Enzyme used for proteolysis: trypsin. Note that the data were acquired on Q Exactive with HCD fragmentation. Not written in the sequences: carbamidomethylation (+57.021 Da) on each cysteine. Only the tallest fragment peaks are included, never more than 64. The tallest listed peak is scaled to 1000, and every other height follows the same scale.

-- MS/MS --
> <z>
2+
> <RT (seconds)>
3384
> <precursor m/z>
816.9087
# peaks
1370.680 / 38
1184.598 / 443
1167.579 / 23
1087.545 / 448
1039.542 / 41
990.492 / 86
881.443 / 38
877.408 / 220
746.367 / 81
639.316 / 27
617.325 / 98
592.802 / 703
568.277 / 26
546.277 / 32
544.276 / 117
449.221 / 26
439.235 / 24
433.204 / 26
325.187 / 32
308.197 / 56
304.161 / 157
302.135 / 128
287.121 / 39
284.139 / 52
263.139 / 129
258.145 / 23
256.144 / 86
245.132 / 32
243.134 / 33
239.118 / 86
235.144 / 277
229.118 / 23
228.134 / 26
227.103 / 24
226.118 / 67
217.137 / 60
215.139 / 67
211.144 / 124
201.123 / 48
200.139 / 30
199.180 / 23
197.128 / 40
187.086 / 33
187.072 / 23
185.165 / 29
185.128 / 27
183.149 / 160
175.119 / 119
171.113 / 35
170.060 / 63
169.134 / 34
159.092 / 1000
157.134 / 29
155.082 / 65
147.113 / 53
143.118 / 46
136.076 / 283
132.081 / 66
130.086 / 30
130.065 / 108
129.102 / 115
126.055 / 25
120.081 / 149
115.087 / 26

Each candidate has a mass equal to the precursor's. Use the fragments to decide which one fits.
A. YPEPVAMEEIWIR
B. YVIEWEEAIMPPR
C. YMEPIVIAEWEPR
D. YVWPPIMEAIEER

Option: D; peptide: YVWPPIMEAIEER. b and y ions matched to peaks: 1 for A, 3 for B, 1 for C and 14 for D.

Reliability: firm
Fragment matches: immonium Y at 136.076 | internal-AI-CO at 157.134 | immonium W at 159.092 | y1 at 175.119 | internal-PI-CO at 183.149 | internal-AI at 185.128 | internal-PI at 211.144 | internal-IE-CO at 215.139 | a2 at 235.144 | internal-IE at 243.134 | b2-H2O at 245.132 | internal-WP-CO at 256.144 | b2 at 263.139 | internal-WP at 284.139 | y2 at 304.161 | internal-PPI at 308.197 | y3 at 433.204 | internal-PPIM at 439.235 | b3 at 449.221 | y9^2+ at 544.276 | b4 at 546.277 | internal-PPIME at 568.277 | y10^2+ at 592.802 | y5 at 617.325 | internal-PPIMEA at 639.316 | y6 at 746.367 | y7 at 877.408 | y8 at 990.492 | y10-NH3 at 1167.579 | y10 at 1184.598 | y11 at 1370.680